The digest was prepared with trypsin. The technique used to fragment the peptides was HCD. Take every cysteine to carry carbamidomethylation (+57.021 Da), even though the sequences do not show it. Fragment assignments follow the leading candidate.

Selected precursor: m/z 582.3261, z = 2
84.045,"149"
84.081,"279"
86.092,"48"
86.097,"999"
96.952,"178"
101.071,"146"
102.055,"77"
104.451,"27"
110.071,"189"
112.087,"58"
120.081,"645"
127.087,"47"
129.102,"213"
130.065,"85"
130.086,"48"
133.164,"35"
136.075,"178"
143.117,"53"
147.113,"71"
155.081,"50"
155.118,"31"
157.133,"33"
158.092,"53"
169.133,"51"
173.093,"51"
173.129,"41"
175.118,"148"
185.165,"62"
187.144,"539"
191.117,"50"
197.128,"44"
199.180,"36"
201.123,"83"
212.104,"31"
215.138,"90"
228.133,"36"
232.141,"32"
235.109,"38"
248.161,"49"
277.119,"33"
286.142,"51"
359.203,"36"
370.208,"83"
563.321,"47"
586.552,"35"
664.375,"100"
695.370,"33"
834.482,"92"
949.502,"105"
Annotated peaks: Imm-L/I at 86.10 | Imm-R-17 at 112.09 | Imm-F at 120.08 | int. TA-18 at 155.08 | y1-17 at 158.09 | int. TA at 173.09 | y1 at 175.12 | a2 at 187.14 | b2-18 at 197.13 | b2 at 215.14 | y2 at 232.14 | y5 at 563.32 | y6 at 664.38 | y8 at 834.48 | y9 at 949.50
Peptide matches:
1. TLDGLTAFLGR	confident
Mods: none | Elemental formula: C52H86N14O16 | Calculated monoisotopic mass: 1162.6346 Da | Mass error: +2.6 ppm | Explained intensity: 54% | Cleavages seen: 6 of 10